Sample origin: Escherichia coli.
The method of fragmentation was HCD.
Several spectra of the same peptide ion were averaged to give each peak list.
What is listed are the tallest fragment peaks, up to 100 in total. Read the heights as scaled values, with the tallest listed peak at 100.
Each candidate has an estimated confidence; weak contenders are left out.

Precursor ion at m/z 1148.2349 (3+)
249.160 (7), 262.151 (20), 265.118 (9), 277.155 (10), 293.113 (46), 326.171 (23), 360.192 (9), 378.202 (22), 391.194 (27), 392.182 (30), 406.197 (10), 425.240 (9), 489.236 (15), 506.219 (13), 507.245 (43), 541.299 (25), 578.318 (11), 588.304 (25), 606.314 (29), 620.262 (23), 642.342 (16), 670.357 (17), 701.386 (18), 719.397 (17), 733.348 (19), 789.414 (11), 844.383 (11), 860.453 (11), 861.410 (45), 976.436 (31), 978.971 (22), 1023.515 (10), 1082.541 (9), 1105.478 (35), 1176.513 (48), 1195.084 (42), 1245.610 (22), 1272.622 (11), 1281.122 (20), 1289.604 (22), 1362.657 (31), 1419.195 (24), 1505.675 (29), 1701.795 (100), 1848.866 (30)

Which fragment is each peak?
262.151 is y2 +SR | 391.194 is y3 +E | 506.219 is y4 +D | 620.262 is y5 +N | 733.348 is y6 +L | 861.410 is y7 +Q | 976.436 is y8 +D | 1105.478 is y9 +E | 1176.513 is y10 +A | 1289.604 is y11 +L | 1505.675 is y13 +SE | 1701.795 is y15 +PV | 1848.866 is y16 +F | 1195.084 is y21²⁺ | 1245.610 is y22²⁺ +T | 1281.122 is y23²⁺ +A | 1362.657 is y24²⁺ +Y | 1419.195 is y25²⁺ +L | 378.202 is b3 +TLY | 507.245 is b4 +E | 606.314 is b5 +V | 719.397 is b6 +L | 844.383 is y7-NH3 | 360.192 is b3-H2O | 489.236 is b4-H2O | 588.304 is b5-H2O | 701.386 is b6-H2O | 789.414 is b14-NH3²⁺ | 578.318 is a5 | 249.160 is int(LY-CO) | 265.118 is int(YE-CO) | 277.155 is int(LY) | 293.113 is int(YE) | 326.171 is int(PEV) | 392.182 is int(YEV) | 406.197 is int(LYE) | 541.299 is int(PEVSK)

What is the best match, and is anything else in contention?
- TLYEVLYATPEVSKFPVSELAEDQLNDESR - confident, 99%

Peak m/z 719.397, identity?
m/z 719.397 is assigned as b6, that is, the first 6 residues (TLYEVL), charge 1+.

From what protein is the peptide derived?
Periplasmic nitrate reductase (napA, P33937), residues 590 to 619.

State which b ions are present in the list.
b3, b4, b5 and b6.

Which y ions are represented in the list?
y2, y3, y4, y5, y6, y7, y8, y9, y10, y11, y13, y15, y16, y21, y22, y23, y24 and y25.